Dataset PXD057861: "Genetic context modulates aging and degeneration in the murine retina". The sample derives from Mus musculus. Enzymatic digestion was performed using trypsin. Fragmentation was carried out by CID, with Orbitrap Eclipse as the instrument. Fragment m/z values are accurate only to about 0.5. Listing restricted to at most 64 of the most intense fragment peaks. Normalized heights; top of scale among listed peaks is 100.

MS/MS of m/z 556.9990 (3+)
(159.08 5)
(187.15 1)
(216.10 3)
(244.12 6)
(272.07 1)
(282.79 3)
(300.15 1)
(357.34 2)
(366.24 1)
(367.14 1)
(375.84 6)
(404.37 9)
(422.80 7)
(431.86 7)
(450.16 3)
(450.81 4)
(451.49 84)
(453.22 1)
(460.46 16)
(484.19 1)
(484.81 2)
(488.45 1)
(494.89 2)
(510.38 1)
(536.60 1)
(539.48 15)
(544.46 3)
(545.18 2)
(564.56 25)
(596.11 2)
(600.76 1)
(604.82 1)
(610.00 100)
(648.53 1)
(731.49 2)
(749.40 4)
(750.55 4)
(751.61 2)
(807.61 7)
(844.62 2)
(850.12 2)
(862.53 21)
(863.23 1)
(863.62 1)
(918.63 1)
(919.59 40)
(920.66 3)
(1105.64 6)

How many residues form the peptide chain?
The peptide has 9 residues.

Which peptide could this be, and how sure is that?
1. (tmtpro)-VDETIGWIK(tmtpro) | very high

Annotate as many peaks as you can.
451.49: y1+; 564.56: y2+; 282.79: y2++; 807.61: y4+; 749.40: b4+; 862.53: b5+; 431.86: b5++; 919.59: b6+; 460.46: b6++; 1105.64: b7+; 610.00: b8++; 731.49: b4-H2O+; 422.80: b5-H2O++; 544.46: b7-H2O++; 404.37: b1+ or y4++; 159.08: immonium W

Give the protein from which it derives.
Spectrin alpha chain, non-erythrocytic 1 (Sptan1, P16546), residues 264 to 272.

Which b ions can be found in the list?
b4, b5, b6, b7 and b8.

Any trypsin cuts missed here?
The peptide contains none.